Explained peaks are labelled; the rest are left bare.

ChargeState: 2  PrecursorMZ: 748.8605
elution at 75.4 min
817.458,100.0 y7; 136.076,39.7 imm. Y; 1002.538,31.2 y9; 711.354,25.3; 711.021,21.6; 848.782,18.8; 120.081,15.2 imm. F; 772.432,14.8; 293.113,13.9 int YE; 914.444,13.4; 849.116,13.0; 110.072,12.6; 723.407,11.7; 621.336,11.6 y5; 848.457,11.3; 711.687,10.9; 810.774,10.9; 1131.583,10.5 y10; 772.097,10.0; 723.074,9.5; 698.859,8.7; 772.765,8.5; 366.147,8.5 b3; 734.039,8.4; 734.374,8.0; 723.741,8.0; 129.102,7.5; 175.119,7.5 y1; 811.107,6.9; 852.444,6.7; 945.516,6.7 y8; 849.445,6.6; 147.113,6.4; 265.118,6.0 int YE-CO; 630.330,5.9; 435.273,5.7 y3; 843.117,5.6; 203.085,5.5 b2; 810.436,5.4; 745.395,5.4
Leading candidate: VCYEGQPVGEFIR (strong, 90%)
Modified residues: none | Calculated monoisotopic mass: 1495.7129 Da | Precursor mass error: -4.3 ppm | Explained intensity: 48% | Cleavages seen: 8 of 12 | Measured neutral mass: 1495.706 Da

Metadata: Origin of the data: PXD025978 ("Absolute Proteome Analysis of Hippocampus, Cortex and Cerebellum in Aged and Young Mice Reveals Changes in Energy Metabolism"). Sample: Mus musculus. The sample: strain: C57BL/10J; extract: SDS lysate, MED FASP LysC and trypsin digest. Digest: trypsin. The measurements used Q Exactive HF as the mass spectrometer and HCD for fragmentation.